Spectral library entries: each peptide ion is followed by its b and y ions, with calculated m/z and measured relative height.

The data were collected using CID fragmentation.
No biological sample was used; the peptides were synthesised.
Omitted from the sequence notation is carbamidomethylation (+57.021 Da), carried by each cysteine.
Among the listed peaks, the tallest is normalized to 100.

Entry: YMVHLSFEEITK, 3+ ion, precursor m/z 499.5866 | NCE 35
{147.113, 1}(y1) {181.126, 1}(y3^2) {248.160, 2}(y2) {266.123, 1}(b4^2) {295.111, 13}(b2) {310.169, 1}(y5^2) {322.665, 3}(b5^2) {361.245, 4}(y3)
{366.181, 7}(b6^2) {383.703, 7}(y6^2) {394.180, 1}(b3) {427.219, 3}(y7^2) {439.715, 2}(b7^2) {483.761, 8}(y8^2) {490.287, 14}(y4) {504.236, 1}(b8^2)
{531.238, 8}(b4) {552.290, 14}(y9^2) {568.758, 3}(b9^2) {601.824, 100}(y10^2) {619.330, 13}(y5) {625.300, 2}(b10^2) {644.323, 3}(b5) {667.345, 74}(y11^2)
{675.824, 2}(b11^2) {731.354, 3}(b6) {766.398, 15}(y6) {853.430, 13}(y7) {878.423, 1}(b7) {966.514, 8}(y8) {1007.466, 1}(b8) {1103.573, 1}(y9)
{1136.508, 1}(b9) {1249.592, 1}(b10)

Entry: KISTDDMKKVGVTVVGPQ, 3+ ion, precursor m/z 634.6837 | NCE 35
{242.186, 2}(b2) {244.129, 12}(y2) {273.150, 1}(b5^2) {301.151, 10}(y3) {329.218, 1}(b3) {396.184, 1}(b7^2) {400.219, 7}(y4) {430.266, 1}(b4)
{460.231, 3}(b8^2) {492.298, 3}(y10^2) {499.287, 6}(y5) {524.279, 3}(b9^2) {545.293, 9}(b5) {556.345, 4}(y11^2) {573.813, 5}(b10^2) {600.335, 8}(y6)
{602.324, 11}(b11^2) {621.866, 24}(y12^2) {651.858, 8}(b12^2) {660.320, 14}(b6) {679.379, 5}(y13^2) {699.404, 2}(y7) {702.382, 7}(b13^2) {736.893, 2}(y14^2)
{751.916, 27}(b14^2) {787.416, 6}(y15^2) {791.360, 5}(b7) {801.450, 100}(b15^2) {829.961, 74}(b16^2) {830.932, 32}(y16^2) {855.493, 8}(y9) {878.487, 56}(b17^2)
{887.474, 44}(y17^2) {919.455, 2}(b8) {983.588, 1}(y10) {1047.550, 1}(b9) {1111.683, 1}(y11) {1146.619, 1}(b10) {1203.640, 1}(b11) {1242.724, 1}(y12)
{1302.709, 1}(b12)

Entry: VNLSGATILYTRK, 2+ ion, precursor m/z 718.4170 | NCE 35
{214.119, 11}(b2) {303.214, 6}(y2) {327.203, 12}(b3) {397.250, 6}(y6^2) {404.262, 20}(y3) {414.235, 7}(b4) {447.774, 2}(y7^2) {471.256, 5}(b5)
{483.293, 2}(y8^2) {511.803, 8}(y9^2) {542.293, 10}(b6) {555.319, 36}(y10^2) {567.325, 64}(y4) {611.861, 78}(y11^2) {643.341, 13}(b7) {645.364, 7}(b12^2)
{668.883, 26}(y12^2) {680.409, 100}(y5) {756.425, 8}(b8) {793.493, 43}(y6) {869.509, 8}(b9) {894.541, 75}(y7) {965.578, 23}(y8) {1022.599, 65}(y9)
{1032.572, 5}(b10) {1109.631, 78}(y10) {1133.620, 1}(b11) {1222.715, 21}(y11) {1289.721, 9}(b12) {1336.758, 1}(y12)

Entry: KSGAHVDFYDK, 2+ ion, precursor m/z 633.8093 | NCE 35
{216.134, 2}(b2) {241.130, 1}(b5^2) {262.140, 11}(y2) {273.156, 1}(b3) {344.153, 4}(y5^2) {344.193, 4}(b4) {348.177, 1}(b7^2) {421.711, 1}(b8^2)
{425.203, 7}(y3) {462.217, 9}(y7^2) {481.252, 8}(b5) {497.735, 2}(y8^2) {503.243, 2}(b9^2) {526.246, 13}(y9^2) {560.757, 25}(b10^2) {569.762, 100}(y10^2)
{572.271, 68}(y4) {580.320, 15}(b6) {687.298, 25}(y5) {695.347, 58}(b7) {786.367, 19}(y6) {842.416, 8}(b8) {923.426, 21}(y7) {994.463, 5}(y8)
{1005.479, 22}(b9) {1051.484, 18}(y9) {1120.506, 39}(b10) {1138.516, 40}(y10)

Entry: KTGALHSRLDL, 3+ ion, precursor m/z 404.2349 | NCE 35
{115.579, 1}(b2^2) {132.102, 2}(y1) {144.089, 1}(b3^2) {230.150, 5}(b2) {247.129, 2}(y2) {258.661, 1}(y4^2) {304.679, 10}(b6^2) {360.213, 1}(y3)
{426.246, 6}(b8^2) {462.767, 5}(y8^2) {471.293, 9}(b5) {482.788, 16}(b9^2) {516.314, 5}(y4) {541.801, 100}(y10^2) {603.346, 54}(y5) {608.352, 1}(b6)
{695.383, 1}(b7) {740.405, 12}(y6) {851.485, 1}(b8) {853.489, 2}(y7) {924.526, 1}(y8) {981.548, 1}(y9)

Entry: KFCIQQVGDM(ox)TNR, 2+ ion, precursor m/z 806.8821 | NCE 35
{276.171, 5}(b2) {289.162, 4}(y2) {355.150, 1}(y6^2) {390.210, 6}(y3) {403.205, 1}(b6^2) {436.201, 6}(b3) {481.250, 1}(b8^2) {537.245, 59}(y4)
{549.285, 16}(b4) {589.285, 3}(y10^2) {612.281, 3}(b10^2) {652.272, 11}(y5) {669.300, 3}(y11^2) {677.344, 15}(b5) {709.293, 100}(y6) {742.835, 41}(y12^2)
{808.362, 1}(y7) {904.471, 41}(b7) {936.420, 38}(y8) {961.492, 6}(b8) {1064.479, 41}(y9) {1076.519, 71}(b9) {1177.563, 24}(y10) {1223.555, 3}(b10)
{1324.602, 3}(b11) {1337.594, 24}(y11) {1438.645, 5}(b12) {1484.662, 11}(y12)

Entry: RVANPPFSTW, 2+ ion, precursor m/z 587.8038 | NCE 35
{205.097, 23}(y1) {256.177, 3}(b2) {306.145, 25}(y2) {318.185, 1}(b6^2) {327.214, 13}(b3) {391.719, 1}(b7^2) {393.177, 12}(y3) {435.235, 2}(b8^2)
{441.257, 100}(b4) {485.759, 22}(b9^2) {538.310, 6}(b5) {540.245, 1}(y4) {635.362, 1}(b6) {637.298, 4}(y5) {734.351, 84}(y6) {782.431, 30}(b7)
{848.394, 13}(y7) {869.463, 26}(b8) {919.431, 2}(y8) {970.510, 50}(b9)

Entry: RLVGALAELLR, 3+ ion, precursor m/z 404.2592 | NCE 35
{175.119, 30}(y1) {185.134, 3}(b3^2) {201.147, 11}(y3^2) {213.645, 2}(b4^2) {249.163, 3}(b5^2) {265.668, 9}(y4^2) {270.192, 1}(b2) {288.203, 48}(y2)
{301.187, 62}(y5^2) {305.705, 36}(b6^2) {341.224, 95}(b7^2) {357.729, 26}(y6^2) {369.261, 2}(b3) {393.248, 3}(y7^2) {401.287, 3}(y3) {405.745, 1}(b8^2)
{421.758, 5}(y8^2) {426.282, 4}(b4) {462.287, 58}(b9^2) {471.293, 1}(y9^2) {497.319, 64}(b5) {518.829, 18}(b10^2) {527.835, 1}(y10^2) {530.330, 100}(y4)
{601.367, 54}(y5) {610.404, 69}(b6) {681.441, 19}(b7) {714.451, 2}(y6) {785.488, 1}(y7) {810.483, 9}(b8) {842.509, 1}(y8) {923.567, 1}(b9)

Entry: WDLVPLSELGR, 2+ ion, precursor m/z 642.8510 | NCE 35
{232.140, 1}(y2) {302.114, 6}(b2) {345.224, 1}(y3) {386.222, 1}(y7^2) {415.198, 19}(b3) {435.756, 1}(y8^2) {474.267, 1}(y4) {492.298, 1}(y9^2)
{514.266, 37}(b4) {549.811, 1}(y10^2) {561.299, 2}(y5) {611.319, 1}(b5) {674.383, 1}(y6) {724.403, 1}(b6) {771.436, 100}(y7) {811.435, 1}(b7)
{870.504, 8}(y8) {940.477, 1}(b8) {983.588, 6}(y9) {1053.562, 1}(b9) {1098.615, 1}(y10) {1110.583, 1}(b10)

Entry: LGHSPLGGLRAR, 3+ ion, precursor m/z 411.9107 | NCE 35
{171.113, 2}(b2) {175.119, 1}(y1) {198.106, 1}(b4^2) {246.156, 1}(y2) {258.174, 1}(y4^2) {286.685, 1}(y5^2) {303.174, 1}(b6^2) {308.172, 18}(b3)
{315.196, 2}(y6^2) {360.195, 1}(b8^2) {371.738, 1}(y7^2) {395.204, 11}(b4) {402.257, 1}(y3) {416.737, 1}(b9^2) {420.264, 60}(y8^2) {463.780, 100}(y9^2)
{492.257, 1}(b5) {494.788, 1}(b10^2) {515.341, 1}(y4) {530.307, 2}(b11^2) {532.310, 25}(y10^2) {560.820, 15}(y11^2) {572.363, 1}(y5) {605.341, 1}(b6)
{629.384, 1}(y6) {662.362, 1}(b7) {719.383, 1}(b8) {742.468, 1}(y7) {832.468, 1}(b9) {839.521, 1}(y8) {926.553, 1}(y9)

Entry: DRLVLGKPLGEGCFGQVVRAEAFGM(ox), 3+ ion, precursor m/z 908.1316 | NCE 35
{272.135, 3}(b2) {299.190, 1}(b5^2) {370.143, 11}(y3) {385.219, 4}(b3) {399.184, 4}(y7^2) {440.274, 2}(b8^2) {441.180, 7}(y4) {484.288, 24}(b4)
{496.816, 3}(b9^2) {498.253, 1}(y9^2) {525.327, 3}(b10^2) {562.282, 1}(y10^2) {570.223, 5}(y5) {589.848, 9}(b11^2) {590.793, 1}(y11^2) {597.372, 43}(b5)
{618.359, 3}(b12^2) {641.260, 5}(y6) {654.393, 14}(b6) {664.327, 3}(y12^2) {698.374, 6}(b13^2) {744.342, 2}(y13^2) {771.909, 12}(b14^2) {772.853, 3}(y14^2)
{782.488, 75}(b7) {797.361, 36}(y7) {800.419, 7}(b15^2) {837.374, 4}(y15^2) {864.448, 29}(b16^2) {879.541, 5}(b8) {896.429, 29}(y8) {913.983, 5}(b17^2)
{922.427, 1}(y17^2) {963.517, 26}(b18^2) {970.953, 54}(y18^2) {992.625, 10}(b9) {995.498, 21}(y9) {1035.001, 3}(y19^2) {1041.568, 29}(b19^2) {1049.647, 5}(b10)
{1063.511, 21}(y20^2) {1077.086, 18}(b20^2) {1120.054, 14}(y21^2) {1123.556, 8}(y10) {1141.607, 84}(b21^2) {1169.588, 6}(y22^2) {1177.126, 100}(b22^2) {1178.689, 46}(b11)
{1180.578, 29}(y11) {1226.130, 9}(y23^2) {1235.711, 3}(b12) {1250.660, 77}(b23^2) {1279.171, 56}(b24^2) {1327.646, 11}(y12) {1395.741, 1}(b13) {1487.677, 2}(y13)
{1542.810, 1}(b14) {1544.698, 9}(y14) {1599.831, 1}(b15) {1673.741, 1}(y15) {1730.762, 3}(y16) {1826.958, 1}(b17) {1843.847, 1}(y17) {1926.027, 1}(b18)
{1940.899, 1}(y18)

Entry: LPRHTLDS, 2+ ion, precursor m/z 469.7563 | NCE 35
{211.144, 1}(b2) {221.077, 6}(y2) {252.656, 1}(b4^2) {286.637, 1}(y5^2) {303.180, 7}(b5^2) {334.161, 1}(y3) {359.722, 17}(b6^2) {364.688, 1}(y6^2)
{367.245, 2}(b3) {413.214, 17}(y7^2) {417.235, 100}(b7^2) {435.209, 1}(y4) {504.304, 6}(b4) {572.267, 3}(y5) {605.352, 8}(b5) {718.436, 14}(b6)
{728.369, 3}(y6) {825.421, 3}(y7) {833.463, 1}(b7)